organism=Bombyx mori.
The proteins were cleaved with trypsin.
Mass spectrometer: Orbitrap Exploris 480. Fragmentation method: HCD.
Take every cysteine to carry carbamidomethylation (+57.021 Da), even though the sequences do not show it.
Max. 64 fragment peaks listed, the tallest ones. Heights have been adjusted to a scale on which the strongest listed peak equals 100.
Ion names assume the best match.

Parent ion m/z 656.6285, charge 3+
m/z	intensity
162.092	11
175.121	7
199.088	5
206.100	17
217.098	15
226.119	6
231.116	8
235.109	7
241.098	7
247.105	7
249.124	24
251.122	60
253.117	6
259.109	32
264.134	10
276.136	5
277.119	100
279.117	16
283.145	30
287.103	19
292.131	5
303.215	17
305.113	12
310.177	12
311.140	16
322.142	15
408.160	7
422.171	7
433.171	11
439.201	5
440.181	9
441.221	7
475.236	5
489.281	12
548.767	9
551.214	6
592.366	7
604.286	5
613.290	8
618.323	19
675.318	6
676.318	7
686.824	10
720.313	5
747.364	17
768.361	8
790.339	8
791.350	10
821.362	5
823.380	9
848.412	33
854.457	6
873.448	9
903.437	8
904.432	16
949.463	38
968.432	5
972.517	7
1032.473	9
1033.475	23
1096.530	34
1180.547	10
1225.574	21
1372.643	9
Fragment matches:
* 303.22 = y2+ +RK
* 489.28 = y4+ +AD
* 618.32 = y5+ +E
* 747.36 = y6+ +E
* 848.41 = y7+ +T
* 949.46 = y8+ +T
* 475.24 = y8++
* 1096.53 = y9+ +F
* 548.77 = y9++
* 1225.57 = y10+ +E
* 613.29 = y10++
* 1372.64 = y11+ +F
* 686.82 = y11++
* 768.36 = y12++ +Y
* 305.11 = b2+ +[Acetyl]-DF
* 433.17 = b3+ +Q
* 604.29 = y10-H2O++
* 823.38 = y13-H2O++
* 287.10 = b2-H2O+
* 277.12 = a2+
* 231.12 = FT-H2O internal
* 249.12 = FT internal
* 264.13 = QY-CO internal
* 276.14 = FQ internal
* 283.15 = YF-CO internal
* 292.13 = QY internal
* 311.14 = YF internal
* 422.17 = YFE-H2O internal
* 439.20 = FQY internal
* 440.18 = YFE internal
Peptide candidates:
1. [Acetyl]-DFQYFEFTTEEADRK (likely)
Precursor neutral mass: 1966.864 Da